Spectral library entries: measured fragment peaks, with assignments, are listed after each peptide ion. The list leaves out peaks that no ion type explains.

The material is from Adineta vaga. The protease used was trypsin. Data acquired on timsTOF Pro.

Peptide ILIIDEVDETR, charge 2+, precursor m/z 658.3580
227.176  0.227 b2
405.213  0.095 y3
520.235  0.153 y4
748.349  0.349 y6
863.375  1.000 y7
976.459  0.952 y8
1089.542  0.873 y9
Probability correct: 99%

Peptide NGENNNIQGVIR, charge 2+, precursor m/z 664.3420
288.203  0.127 y2
301.113  0.120 b3
444.295  0.667 y4
512.170  0.150 b5-NH3
555.323  0.091 y5-NH3
572.352  1.000 y5
626.217  0.133 b6-NH3
643.242  0.118 b6
655.334  0.092 prec-H2O++
685.437  0.508 y6
739.304  0.123 b7-NH3
756.330  0.137 b7
799.479  0.392 y7
913.522  0.398 y8
1027.565  0.617 y9
1195.609  0.091 y11-H2O
Probability correct: 99%

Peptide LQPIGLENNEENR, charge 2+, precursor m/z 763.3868
242.150  0.028 b2
339.205  0.011 b3
381.252  0.011 int(PIGL)
452.288  0.011 b4
547.250  0.011 y4
633.802  0.018 y11-H2O++
661.292  0.019 y5
697.836  0.017 y12-H2O++
775.336  0.044 y6
904.374  0.059 y7
1017.461  0.026 y8
1074.483  0.159 y9
1187.565  0.038 y10
1267.594  0.044 y11-NH3
1284.622  1.000 y11
1394.667  0.031 y12-H2O
1412.688  0.023 y12
1525.767  0.056 prec
Probability correct: 99%